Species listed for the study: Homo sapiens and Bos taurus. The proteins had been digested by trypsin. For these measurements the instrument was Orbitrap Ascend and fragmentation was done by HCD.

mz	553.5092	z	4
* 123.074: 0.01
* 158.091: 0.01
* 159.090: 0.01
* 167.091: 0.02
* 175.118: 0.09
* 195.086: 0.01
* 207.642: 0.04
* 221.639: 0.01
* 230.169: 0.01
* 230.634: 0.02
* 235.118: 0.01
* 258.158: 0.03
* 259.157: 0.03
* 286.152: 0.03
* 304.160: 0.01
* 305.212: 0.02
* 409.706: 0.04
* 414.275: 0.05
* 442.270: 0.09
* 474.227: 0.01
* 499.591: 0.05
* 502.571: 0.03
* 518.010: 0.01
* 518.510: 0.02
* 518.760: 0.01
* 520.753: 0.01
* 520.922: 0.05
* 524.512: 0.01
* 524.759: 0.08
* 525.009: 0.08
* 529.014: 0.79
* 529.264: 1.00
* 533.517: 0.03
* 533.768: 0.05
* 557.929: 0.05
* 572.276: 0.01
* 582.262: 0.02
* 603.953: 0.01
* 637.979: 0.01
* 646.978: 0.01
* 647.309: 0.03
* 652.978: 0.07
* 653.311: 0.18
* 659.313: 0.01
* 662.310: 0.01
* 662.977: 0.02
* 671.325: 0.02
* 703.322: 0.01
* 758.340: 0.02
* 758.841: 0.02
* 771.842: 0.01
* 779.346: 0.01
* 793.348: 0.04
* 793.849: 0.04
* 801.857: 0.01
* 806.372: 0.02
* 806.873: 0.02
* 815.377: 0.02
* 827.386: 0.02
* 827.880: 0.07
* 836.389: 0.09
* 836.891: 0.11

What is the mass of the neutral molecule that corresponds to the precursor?
Neutral mass: 2210.008 Da; formula: (m/z − 1.00728) × 4.

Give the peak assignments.
158.091 y(1)-NH3, 159.090 immonium W, 175.118 y(1), 221.639 b(1)++, 230.634 y(3)++, 286.152 y(2)-H2O, 304.160 y(2), 305.212 intact tag, 409.706 y(6)++, 414.275 a(1), 442.270 b(1), 474.227 y(7)++, 502.571 y(11)+++, 529.014 p-H3PO4++++, 529.264 p-H3PO4++++ isotope, 572.276 y(4)-NH3, 582.262 y(9)++, 836.389 y(13)-H3PO4++, 836.891 y(13)-H3PO4++ isotope

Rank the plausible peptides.
(tmtpro)-HPS(ph)WRSEETQERER
P(correct): 90%
Lower-ranked matches: (tmtpro)-HPSWRS(ph)EETQERER [10%]
The fragments leave the site open.

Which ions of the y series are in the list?
y1, y2, y3, y6, y7, y9 and y11.

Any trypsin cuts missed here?
Yes, 2; the enzyme did not cut after R5 and R12.

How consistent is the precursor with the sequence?
Calculation gives m/z 553.5120, hence an error of -5.1 ppm.

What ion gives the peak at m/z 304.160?
m/z 304.160 is y(2): the last 2 residues (ER), charge 1+.